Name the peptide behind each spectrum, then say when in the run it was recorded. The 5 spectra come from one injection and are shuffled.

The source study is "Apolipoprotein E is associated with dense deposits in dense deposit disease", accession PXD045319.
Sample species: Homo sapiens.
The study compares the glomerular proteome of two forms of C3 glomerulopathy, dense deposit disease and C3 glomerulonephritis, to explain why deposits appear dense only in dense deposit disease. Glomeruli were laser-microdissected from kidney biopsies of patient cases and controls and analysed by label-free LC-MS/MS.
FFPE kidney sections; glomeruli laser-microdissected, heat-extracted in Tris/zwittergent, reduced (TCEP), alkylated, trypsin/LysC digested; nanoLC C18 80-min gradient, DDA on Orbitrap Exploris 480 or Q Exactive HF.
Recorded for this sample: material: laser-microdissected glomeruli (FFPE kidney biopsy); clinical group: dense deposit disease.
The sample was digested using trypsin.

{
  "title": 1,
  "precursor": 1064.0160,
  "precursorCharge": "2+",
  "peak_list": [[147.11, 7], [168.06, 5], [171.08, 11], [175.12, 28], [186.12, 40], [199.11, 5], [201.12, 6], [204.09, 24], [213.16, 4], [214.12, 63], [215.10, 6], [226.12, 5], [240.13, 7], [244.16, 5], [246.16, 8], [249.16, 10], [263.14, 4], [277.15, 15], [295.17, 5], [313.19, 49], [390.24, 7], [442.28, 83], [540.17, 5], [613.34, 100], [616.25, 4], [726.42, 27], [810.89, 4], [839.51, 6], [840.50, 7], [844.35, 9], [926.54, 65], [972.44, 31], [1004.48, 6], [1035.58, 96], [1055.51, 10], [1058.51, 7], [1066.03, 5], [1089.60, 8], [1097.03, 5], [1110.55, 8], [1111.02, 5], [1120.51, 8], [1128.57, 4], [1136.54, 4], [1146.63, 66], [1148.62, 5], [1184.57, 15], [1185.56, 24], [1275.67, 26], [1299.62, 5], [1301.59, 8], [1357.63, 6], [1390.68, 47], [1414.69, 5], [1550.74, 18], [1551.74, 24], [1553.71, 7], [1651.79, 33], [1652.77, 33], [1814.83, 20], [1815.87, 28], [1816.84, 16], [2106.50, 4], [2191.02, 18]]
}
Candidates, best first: {"NVVYTC[+57.0215]N[+0.9840]EGYSLIGNPVAR": "confident, 99%"}
Fragment annotation: y1 (175.12), y2 (246.16), y4 (442.28), y6 (613.34), y7 (726.42), y8 (839.51), y9 (926.54), y10 (1089.60), y11 (1146.63), y12 (1275.67), y13 (1390.68), y16 (1814.83), b2 (214.12), b3 (313.19), b3-H2O (295.17), a2 (186.12), internal-SL (201.12), internal-VY (263.14), internal-YTC[+57.0215]N[+0.9840] (540.17)
tR = 65.1 min

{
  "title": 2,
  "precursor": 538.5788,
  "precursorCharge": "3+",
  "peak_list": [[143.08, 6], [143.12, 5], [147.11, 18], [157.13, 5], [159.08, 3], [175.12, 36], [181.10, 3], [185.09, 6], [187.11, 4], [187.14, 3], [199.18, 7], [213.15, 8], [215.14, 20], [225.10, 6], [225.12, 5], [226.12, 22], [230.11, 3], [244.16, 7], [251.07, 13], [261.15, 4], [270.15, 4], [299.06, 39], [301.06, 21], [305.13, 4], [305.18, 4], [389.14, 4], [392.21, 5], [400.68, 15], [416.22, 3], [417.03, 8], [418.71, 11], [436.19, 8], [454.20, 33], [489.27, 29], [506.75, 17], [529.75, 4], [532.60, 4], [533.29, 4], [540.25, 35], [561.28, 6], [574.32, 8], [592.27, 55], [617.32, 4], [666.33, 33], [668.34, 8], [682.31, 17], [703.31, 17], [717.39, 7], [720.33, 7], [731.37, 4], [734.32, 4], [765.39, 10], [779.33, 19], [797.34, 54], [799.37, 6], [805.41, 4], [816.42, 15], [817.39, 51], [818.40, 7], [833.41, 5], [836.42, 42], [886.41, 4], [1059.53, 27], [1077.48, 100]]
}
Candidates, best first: {"HSQTIDDPQCPSGTK": "confident, 99%"}
Fragment annotation: y1 (147.11), y3 (305.18), y4 (392.21), y5 (489.27), y6 (592.27), y7 (720.33), y8 (817.39), b2 (225.10), b4 (454.20), b6 (682.31), b7 (797.34), y7-NH3 (703.31), y8-H2O (799.37), y8-NH3++ (400.68), b4-H2O (436.19), b7-H2O (779.33)
tR = 26.2 min

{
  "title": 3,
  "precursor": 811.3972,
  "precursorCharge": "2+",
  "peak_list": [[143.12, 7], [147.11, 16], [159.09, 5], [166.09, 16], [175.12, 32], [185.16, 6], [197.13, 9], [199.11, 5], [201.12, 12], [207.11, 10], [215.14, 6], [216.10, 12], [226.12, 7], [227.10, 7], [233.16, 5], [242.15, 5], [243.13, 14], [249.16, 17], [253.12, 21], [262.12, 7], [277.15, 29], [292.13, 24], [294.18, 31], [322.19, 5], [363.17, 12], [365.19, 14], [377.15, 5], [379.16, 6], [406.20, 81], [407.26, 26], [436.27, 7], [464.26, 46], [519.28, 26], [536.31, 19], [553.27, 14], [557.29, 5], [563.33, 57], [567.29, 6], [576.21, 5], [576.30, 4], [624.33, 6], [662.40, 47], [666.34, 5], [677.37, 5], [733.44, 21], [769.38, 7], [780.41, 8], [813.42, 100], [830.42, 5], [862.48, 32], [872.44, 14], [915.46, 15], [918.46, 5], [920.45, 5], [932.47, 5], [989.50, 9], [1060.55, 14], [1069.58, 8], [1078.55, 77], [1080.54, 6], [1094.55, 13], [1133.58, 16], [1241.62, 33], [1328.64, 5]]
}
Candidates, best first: {"GAVHVVVAETDYQSF": "confident, 99%"}
Fragment annotation: y1 (166.09), y2 (253.12), b4 (365.19), b5 (464.26), b6 (563.33), b7 (662.40), b8 (733.44), b9 (862.48), b11 (1078.55), b12 (1241.62), y3-H2O (363.17), b11-H2O (1060.55), a5 (436.27), internal-YQS (379.16)
tR = 60.5 min

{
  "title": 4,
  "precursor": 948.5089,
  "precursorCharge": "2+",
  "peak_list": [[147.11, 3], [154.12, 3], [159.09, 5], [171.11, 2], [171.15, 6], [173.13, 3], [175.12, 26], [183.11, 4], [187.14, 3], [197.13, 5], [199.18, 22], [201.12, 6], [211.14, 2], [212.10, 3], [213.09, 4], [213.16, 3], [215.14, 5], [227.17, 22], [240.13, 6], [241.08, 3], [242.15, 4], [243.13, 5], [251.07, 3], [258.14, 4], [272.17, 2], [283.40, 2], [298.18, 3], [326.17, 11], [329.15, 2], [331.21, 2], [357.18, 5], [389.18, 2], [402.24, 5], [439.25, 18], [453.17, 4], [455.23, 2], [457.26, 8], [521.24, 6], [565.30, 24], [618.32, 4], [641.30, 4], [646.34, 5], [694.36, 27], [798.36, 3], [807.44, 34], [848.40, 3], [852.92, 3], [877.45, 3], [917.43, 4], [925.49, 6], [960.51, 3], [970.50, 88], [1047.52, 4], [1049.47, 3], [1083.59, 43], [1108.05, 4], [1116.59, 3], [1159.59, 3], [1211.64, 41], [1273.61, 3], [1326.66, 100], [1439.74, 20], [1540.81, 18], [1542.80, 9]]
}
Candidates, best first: {"LLETIDQLYLEYAK[+27.9949]R": "fairly confident, 90%"}
Fragment annotation: y1 (175.12), y2 (331.21), y3 (402.24), y4 (565.30), y5 (694.36), y6 (807.44), y7 (970.50), y8 (1083.59), y9 (1211.64), y10 (1326.66), y11 (1439.74), y12 (1540.81), b2 (227.17), b4 (457.26), b4-H2O (439.25), a2 (199.18), internal-TI-CO (187.14), internal-TI-H2O (197.13), internal-TI (215.14), internal-QL (242.15), internal-LE (243.13), internal-IDQ (357.18)
tR = 87.5 min

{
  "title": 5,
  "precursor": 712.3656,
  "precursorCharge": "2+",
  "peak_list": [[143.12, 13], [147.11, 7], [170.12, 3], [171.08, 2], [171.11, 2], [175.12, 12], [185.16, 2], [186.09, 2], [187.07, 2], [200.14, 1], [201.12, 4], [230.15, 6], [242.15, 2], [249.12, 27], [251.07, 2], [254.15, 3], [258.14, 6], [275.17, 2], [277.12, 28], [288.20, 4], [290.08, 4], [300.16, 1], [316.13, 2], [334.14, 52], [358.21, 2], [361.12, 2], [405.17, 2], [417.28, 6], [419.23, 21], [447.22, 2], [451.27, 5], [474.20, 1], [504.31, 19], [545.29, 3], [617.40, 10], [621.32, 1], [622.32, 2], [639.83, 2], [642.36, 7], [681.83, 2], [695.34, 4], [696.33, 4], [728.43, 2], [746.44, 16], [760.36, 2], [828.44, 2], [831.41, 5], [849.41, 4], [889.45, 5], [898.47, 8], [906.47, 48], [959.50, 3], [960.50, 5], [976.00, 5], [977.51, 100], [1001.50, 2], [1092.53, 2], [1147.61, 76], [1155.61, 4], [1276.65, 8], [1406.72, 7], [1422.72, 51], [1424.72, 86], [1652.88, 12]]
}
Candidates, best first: {"FEGIAC[+57.0215]EISK[+14.0157]QK": "fairly confident, 90%"}
Fragment annotation: y1 (147.11), y2 (275.17), y3 (417.28), y4 (504.31), y5 (617.40), y6 (746.44), y7 (906.47), y8 (977.51), y10 (1147.61), y11 (1276.65), b2 (277.12), b3 (334.14), b4 (447.22), y2-NH3 (258.14), y6-H2O (728.43), y8-H2O (959.50), b3-H2O (316.13), a2 (249.12), a4 (419.23), internal-GI-CO (143.12), internal-GI (171.11), internal-EG (187.07), internal-IS (201.12), internal-SK[+14.0157] (230.15), internal-GIA (242.15), internal-C[+57.0215]E (290.08), internal-EGI (300.16), internal-SK[+14.0157]Q (358.21), internal-AC[+57.0215]E (361.12), internal-IAC[+57.0215]E (474.20)
tR = 45.5 min